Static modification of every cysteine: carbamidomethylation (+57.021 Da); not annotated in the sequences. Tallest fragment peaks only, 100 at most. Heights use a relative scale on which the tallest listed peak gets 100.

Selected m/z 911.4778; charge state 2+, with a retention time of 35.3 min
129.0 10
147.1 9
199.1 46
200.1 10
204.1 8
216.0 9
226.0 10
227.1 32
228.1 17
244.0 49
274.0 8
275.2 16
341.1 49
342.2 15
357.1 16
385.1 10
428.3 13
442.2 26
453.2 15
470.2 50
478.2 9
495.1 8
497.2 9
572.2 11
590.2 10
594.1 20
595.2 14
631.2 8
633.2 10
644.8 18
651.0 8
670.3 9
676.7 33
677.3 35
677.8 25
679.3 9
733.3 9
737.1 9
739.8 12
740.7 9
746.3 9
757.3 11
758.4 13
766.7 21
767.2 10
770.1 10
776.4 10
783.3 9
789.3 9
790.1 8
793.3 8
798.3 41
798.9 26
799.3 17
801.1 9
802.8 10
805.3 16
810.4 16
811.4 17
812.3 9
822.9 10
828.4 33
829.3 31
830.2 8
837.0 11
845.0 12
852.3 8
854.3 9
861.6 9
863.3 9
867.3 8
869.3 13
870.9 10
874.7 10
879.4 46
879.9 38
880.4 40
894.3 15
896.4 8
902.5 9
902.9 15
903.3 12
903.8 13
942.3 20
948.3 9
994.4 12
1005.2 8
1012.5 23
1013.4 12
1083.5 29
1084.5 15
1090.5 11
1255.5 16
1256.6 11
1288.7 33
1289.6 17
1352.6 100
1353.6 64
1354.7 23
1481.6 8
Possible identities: {"IINEPTAAAIAYGM[Oxidation]DKK": 0.99}
PTMs: oxidation on M14 | Share of listed intensity explained: 41% | Bonds covered: 11 of 16 | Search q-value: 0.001 | Order not fixed by the main ion series: T6-A7, A9-I10, G13-D15
Assignments:
1352.6,y13
1353.6,y13 isotope
470.2,b4
341.1,b3
199.1,a2
798.3,y15++
677.3,y13++
828.4,y7
227.1,b2
1083.5,y10
442.2,a4
1012.5,y9
594.1,y5
275.2,y2
1255.5,y12
810.4,b8
1084.5,y10 isotope
453.2,b4-NH3
1013.4,y9 isotope
994.4,y9-H2O or b10
757.3,y6
1256.6,y12 isotope
129.0,y1-H2O
902.5,p-H2O++
147.1,y1
863.3,b9-H2O
1481.6,y14
793.3,b8-NH3

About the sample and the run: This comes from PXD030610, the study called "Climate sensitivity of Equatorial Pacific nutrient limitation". Surface-seawater microbial communities were sampled at five major sites along a tropical Pacific transect running from iron-limited to nitrogen-limited waters, alongside nutrient-addition bioassays and fluorescence measurements. The metaproteomes, focused on Prochlorococcus nutrient-stress and photosystem proteins, were compared across the iron-to-nitrogen limitation transition. The sample: organism: marine plankton community; material: filtered near-surface seawater particles. The protease used was trypsin. The mass spectrometer used for acquisition was Orbitrap Fusion. MS2 resolution: low (0.5 m/z tolerance).